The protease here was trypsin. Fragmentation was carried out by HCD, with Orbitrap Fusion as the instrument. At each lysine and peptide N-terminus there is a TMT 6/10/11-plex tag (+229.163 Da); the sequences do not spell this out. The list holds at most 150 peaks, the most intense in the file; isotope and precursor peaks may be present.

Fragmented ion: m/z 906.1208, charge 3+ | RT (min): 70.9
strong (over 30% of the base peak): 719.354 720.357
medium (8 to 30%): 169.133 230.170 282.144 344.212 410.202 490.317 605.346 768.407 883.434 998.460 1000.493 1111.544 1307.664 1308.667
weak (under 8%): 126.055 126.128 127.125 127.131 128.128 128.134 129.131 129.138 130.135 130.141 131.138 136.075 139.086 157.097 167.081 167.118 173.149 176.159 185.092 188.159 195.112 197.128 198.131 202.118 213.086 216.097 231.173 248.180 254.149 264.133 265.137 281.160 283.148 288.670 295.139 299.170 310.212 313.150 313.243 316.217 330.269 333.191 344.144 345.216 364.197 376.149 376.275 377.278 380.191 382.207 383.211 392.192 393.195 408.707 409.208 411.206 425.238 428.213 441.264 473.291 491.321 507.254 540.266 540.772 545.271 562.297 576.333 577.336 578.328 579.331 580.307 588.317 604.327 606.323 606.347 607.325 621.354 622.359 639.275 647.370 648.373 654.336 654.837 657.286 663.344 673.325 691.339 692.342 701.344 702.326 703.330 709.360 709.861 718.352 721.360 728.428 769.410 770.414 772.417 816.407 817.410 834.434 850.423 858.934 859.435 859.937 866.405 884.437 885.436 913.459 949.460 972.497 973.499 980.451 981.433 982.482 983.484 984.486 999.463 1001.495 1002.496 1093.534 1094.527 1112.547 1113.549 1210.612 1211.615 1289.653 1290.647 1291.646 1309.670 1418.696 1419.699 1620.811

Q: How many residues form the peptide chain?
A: 20 residues long.

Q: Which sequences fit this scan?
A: NPYDPPSPPSQPVIDDYDNK
Confidence: high, 99%
Also possible: none close

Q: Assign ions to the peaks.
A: 719.354 is b4, 720.357 is b4 13C, 344.212 is b1, 490.317 is y2, 230.170 is whole tag, 410.202 is internal PPSQ, 1307.664 is y9, 998.460 is y6, 768.407 is y4, 1308.667 is y9 13C, 1000.493 is b7, 1111.544 is y7, 883.434 is y5, 605.346 is y3, 169.133 is internal PV-CO, 282.144 is internal PPS, 264.133 is internal PPS-H2O, 999.463 is y6 13C, 197.128 is internal PV, 604.327 is b3, 376.275 is y1, 1112.547 is y7 13C, 1001.495 is b7 13C, 129.131 is reporter ion, 721.360 is b4 13C2, 128.128 is reporter ion, 127.131 is reporter ion, 859.435 is y13^2 13C, 131.138 is reporter ion, 982.482 is b7-H2O, 130.135 is reporter ion, 126.128 is reporter ion, 127.125 is reporter ion, 769.410 is y4 13C, 884.437 is y5 13C, 129.138 is reporter ion, 491.321 is y2 13C, 816.407 is b5, 858.934 is y13^2, 128.134 is reporter ion, 313.150 is internal PSQ, 130.141 is reporter ion, 576.333 is a3, 1309.670 is y9 13C2, 195.112 is internal PP, 983.484 is b7-H2O 13C, 441.264 is b2, 411.206 is internal PPSQ 13C, 316.217 is a1, 345.216 is b1 13C, 295.139 is internal PSQ-H2O, 972.497 is a7, 859.937 is y13^2 13C2, 1210.612 is y8, 185.092 is internal PS, 606.347 is y3 13C, 540.266 is internal PVIDD, 702.326 is b4-NH3, 606.323 is internal PPSQPV, 817.410 is b5 13C, 425.238 is internal PVID, 231.173 is whole tag 13C, 376.149 is internal PYD, 167.081 is internal PS-H2O, 1211.615 is y8 13C, 1113.549 is y7 13C2, 473.291 is y2-NH3, 973.499 is a7 13C, 1002.496 is b7 13C2, 157.097 is internal PS-CO, 310.212 is internal PVI, 1290.647 is y9-NH3, 577.336 is a3 13C, 283.148 is internal PPS 13C, 654.837 is y9^2 13C, 167.118 is internal PP-CO, 265.137 is internal PPS-H2O 13C, 913.459 is b6, 657.286 is internal PYDPPS, 377.278 is y1 13C, 344.144 is internal IDD, 1291.646 is y9-NH3 13C, 701.344 is b4-H2O, 981.433 is y6-NH3, 885.436 is y5 13C2, 703.330 is internal PVIDDY, 1419.699 is y10-NH3 13C, 654.336 is y9^2, 709.861 is y10-H2O^2 13C, 1289.653 is y9-H2O, 770.414 is y4 13C2, 588.317 is y3-NH3, 507.254 is internal PPSQP, 709.360 is y10-H2O^2, 1418.696 is y10-NH3, 216.097 is internal SQ, 198.131 is internal PV 13C, 980.451 is y6-H2O, 136.075 is Y immonium, 866.405 is y5-NH3, 1094.527 is y7-NH3, 984.486 is b7-H2O 13C2, 607.325 is internal PPSQPV 13C, 850.423 is y13-NH3^2, 1093.534 is y7-H2O, 213.086 is internal DP, 622.359 is internal PSQPVI